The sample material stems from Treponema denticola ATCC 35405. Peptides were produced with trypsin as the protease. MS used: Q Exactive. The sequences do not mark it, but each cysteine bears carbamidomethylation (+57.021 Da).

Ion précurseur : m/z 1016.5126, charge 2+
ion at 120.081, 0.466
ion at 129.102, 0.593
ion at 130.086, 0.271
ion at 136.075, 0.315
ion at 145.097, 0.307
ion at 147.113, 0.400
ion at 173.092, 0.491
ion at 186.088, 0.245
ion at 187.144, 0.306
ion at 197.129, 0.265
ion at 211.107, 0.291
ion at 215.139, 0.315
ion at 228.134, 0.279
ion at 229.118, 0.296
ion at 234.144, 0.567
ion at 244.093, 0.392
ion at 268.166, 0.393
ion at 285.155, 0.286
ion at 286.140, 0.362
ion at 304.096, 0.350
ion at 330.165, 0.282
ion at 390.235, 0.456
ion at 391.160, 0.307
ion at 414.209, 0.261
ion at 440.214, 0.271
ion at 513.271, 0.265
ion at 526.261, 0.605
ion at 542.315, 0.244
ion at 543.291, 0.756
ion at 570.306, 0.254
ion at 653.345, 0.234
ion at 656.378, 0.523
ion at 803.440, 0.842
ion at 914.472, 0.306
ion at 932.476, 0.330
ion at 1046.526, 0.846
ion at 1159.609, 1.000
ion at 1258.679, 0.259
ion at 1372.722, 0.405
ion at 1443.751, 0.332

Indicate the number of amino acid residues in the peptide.
Length: 19 residues.

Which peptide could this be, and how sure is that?
ATLDGMANVLNEFLH(+15.99)GVSK
Match confidence: 90%

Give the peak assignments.
ion	m/z
F immonium	120.081
y1-H2O	129.102
y1-NH3	130.086
a2	145.097
y1	147.113
b2	173.092
internal AN	186.088
internal TL-CO	187.144
internal TL-H2O	197.129
internal TL	215.139
internal LN	228.134
internal LD	229.118
y2	234.144
internal NE	244.093
b3-H2O	268.166
internal ANV	285.155
internal LDG	286.140
internal DGM	304.096
internal TLD	330.165
y4	390.235
internal NEF	391.160
b5-H2O	440.214
y5-NH3	526.261
y5	543.291
y6	656.378
y7	803.440
y8-H2O	914.472
y8	932.476
y9	1046.526
y10	1159.609
y11	1258.679
y12	1372.722
y13	1443.751

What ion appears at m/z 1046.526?
Identity of m/z 1046.526: y9 - the last 9 residues (NEFLHGVSK), charge 1+.

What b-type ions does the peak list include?
b2.

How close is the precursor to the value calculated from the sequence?
m/z calculated: 1016.5120. Resulting error: +0.6 ppm.